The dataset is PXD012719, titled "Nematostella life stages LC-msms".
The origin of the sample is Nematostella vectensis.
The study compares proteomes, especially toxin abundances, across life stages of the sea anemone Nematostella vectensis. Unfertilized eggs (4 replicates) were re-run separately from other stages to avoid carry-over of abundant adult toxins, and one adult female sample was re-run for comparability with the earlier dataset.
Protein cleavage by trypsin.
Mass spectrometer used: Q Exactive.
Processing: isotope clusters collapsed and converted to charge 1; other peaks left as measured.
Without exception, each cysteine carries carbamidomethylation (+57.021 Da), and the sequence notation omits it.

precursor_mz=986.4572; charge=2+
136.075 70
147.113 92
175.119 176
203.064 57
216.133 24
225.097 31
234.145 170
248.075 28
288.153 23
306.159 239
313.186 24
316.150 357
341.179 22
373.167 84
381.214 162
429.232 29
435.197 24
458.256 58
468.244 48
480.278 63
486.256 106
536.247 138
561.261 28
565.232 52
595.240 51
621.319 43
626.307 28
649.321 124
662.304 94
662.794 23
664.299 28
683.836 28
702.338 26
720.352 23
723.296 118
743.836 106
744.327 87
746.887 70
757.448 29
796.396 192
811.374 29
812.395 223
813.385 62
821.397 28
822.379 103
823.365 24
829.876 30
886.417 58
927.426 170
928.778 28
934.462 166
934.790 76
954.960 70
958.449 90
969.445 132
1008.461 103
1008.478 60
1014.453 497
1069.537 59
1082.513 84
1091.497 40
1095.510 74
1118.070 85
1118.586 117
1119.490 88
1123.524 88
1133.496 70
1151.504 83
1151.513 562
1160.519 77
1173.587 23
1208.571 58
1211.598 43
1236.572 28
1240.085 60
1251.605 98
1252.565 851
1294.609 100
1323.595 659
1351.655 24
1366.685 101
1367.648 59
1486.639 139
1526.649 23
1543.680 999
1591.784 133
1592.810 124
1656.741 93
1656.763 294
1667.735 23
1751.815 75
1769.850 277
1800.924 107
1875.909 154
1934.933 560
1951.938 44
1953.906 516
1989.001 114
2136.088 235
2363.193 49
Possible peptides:
* SDILGYATHSDYITEMR: secure, 99%
Chemical formula: C85H130N22O30S | Error: -2.3 ppm | Share of listed intensity explained: 53% | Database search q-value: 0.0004 | From protein: Peptidase M3A/M3B catalytic domain-containing protein (NEMVEDRAFT_v1g178888, A7RJZ8) | Measured neutral mass: 1970.900 Da | Residues the ladder does not order: S1-D2
What each peak is: 136.075: Y immonium | 175.119: y1 | 203.064: b2 | 225.097: HS internal | 288.153: a3 | 306.159: y2 | 316.150: b3 | 429.232: b4 | 435.197: y3 | 468.244: b5-18 | 486.256: b5 | 536.247: y4 | 621.319: a6 | 649.321: b6 | 662.304: b12^2 | 702.338: b7-18 | 720.352: b7 | 743.836: y12^2 | 812.395: y6 | 821.397: b8 | 927.426: y7 | 958.449: b9 | 1014.453: y8 | 1133.496: y9-18 | 1151.513: y9 | 1160.519: b11 | 1252.565: y10 | 1323.595: b12 | 1486.639: y12 | 1526.649: y13-17 | 1543.680: y13 | 1656.763: y14 | 1751.815: y15-18 | 1769.850: y15